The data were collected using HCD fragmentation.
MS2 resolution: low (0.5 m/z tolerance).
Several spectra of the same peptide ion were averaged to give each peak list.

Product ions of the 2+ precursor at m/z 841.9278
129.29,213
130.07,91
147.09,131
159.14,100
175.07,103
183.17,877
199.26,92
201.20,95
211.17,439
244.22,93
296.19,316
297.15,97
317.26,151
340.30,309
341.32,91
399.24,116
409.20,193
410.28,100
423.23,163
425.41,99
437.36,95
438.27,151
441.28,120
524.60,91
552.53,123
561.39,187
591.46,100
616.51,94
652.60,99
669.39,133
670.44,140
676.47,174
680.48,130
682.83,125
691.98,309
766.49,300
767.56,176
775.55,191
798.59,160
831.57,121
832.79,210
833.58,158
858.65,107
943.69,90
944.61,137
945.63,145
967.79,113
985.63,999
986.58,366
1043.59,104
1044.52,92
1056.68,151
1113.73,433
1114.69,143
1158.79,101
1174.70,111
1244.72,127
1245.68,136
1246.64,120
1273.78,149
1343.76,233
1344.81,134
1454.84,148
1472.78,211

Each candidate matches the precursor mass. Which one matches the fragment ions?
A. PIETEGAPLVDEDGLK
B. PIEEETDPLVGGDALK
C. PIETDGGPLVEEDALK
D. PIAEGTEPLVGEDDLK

A
b and y ions matched in the spectrum: 13 for A, 5 for B, 8 for C and 7 for D.

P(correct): 99%
Fragment ions:
y1 147.09
y3 317.26
y5 561.39
y6 676.47
y7 775.55
y9 985.63
y10 1056.68
y11 1113.73
y13 1343.76
y14 1472.78
b2 211.17
b3 340.30
b4 441.28
y1-H2O 129.29
y14-H2O 1454.84
b4-H2O 423.23
b7-H2O 680.48
a2 183.17
a7 670.44
y9 iso1 986.58
y11 iso1 1114.69
y13 iso1 1344.81